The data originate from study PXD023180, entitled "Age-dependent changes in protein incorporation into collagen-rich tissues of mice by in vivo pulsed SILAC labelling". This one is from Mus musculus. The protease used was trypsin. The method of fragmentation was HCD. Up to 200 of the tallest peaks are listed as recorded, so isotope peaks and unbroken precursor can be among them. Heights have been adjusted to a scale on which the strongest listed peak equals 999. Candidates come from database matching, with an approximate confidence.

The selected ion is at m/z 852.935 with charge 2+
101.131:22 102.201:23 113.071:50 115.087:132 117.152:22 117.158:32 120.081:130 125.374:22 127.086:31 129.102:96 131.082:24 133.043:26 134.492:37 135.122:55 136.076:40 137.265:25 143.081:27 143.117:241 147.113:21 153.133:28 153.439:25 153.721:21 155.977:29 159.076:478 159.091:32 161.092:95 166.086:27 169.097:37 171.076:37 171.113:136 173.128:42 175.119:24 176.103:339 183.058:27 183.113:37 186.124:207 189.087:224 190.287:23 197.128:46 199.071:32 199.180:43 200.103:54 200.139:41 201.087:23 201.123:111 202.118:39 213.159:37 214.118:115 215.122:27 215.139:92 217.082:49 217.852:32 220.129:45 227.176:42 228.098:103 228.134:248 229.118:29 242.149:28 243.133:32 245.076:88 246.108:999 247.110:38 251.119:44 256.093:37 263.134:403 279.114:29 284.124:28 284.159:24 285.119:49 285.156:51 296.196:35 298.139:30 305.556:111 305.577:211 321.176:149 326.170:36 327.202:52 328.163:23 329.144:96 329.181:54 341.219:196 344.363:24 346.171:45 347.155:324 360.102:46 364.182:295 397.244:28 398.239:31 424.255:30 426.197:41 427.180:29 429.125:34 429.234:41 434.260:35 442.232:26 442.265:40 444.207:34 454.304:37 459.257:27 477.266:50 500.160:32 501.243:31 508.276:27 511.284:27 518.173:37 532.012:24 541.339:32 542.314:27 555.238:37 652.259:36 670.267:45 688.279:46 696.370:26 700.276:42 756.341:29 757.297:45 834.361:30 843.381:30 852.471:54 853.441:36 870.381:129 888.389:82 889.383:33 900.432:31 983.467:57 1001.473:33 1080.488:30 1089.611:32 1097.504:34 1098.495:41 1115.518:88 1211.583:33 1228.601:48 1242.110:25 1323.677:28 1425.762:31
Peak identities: 176.103 y1 +R[Deamidated], 263.134 y2 +S, 364.182 y3 +T, 477.266 y4 +L, 171.113 b2 +GL, 228.134 b3 +G, 329.181 b4 +T, 444.207 b5 +D, 688.279 b7 +ED, 888.389 b9 +SI, 1001.473 b10 +L, 1115.518 b11 +N, 1228.601 b12 +L, 159.076 y1-NH3, 246.108 y2-NH3, 346.171 y3-H2O, 347.155 y3-NH3, 459.257 y4-H2O, 426.197 b5-H2O, 555.238 b6-H2O, 670.267 b7-H2O, 757.297 b8-H2O, 870.381 b9-H2O, 983.467 b10-H2O, 1097.504 b11-H2O, 1098.495 b11-NH3, 1211.583 b12-NH3, 1323.677 b13-H2O, 143.117 a2, 200.139 a3, 161.092 internal TS-CO, 171.076 internal TS-H2O, 173.128 internal SI-CO, 183.113 internal SI-H2O, 189.087 internal TS, 197.128 internal LT-H2O, 199.071 internal TD-H2O, 199.180 internal IL-CO, 201.123 internal SI, 215.139 internal LT, 217.082 internal TD, 227.176 internal IL, 245.076 internal DE, 341.219 internal ILN, 360.102 internal DED, 429.234 internal DSIL, 442.265 internal NLLT, 454.304 internal ILNL, 247.110 y2-NH3 isotope
Candidates: {"GLGTDEDSILNLLTSR[Deamidated]": "90%"}
Modified residues: citrullination on R16
Theoretical neutral mass: 1703.8578 Da
Intensity explained: 61%
Bond coverage: 12 of 15
Species: Mus musculus
Order taken from the database: G1-L2, E6-D7, S8-I9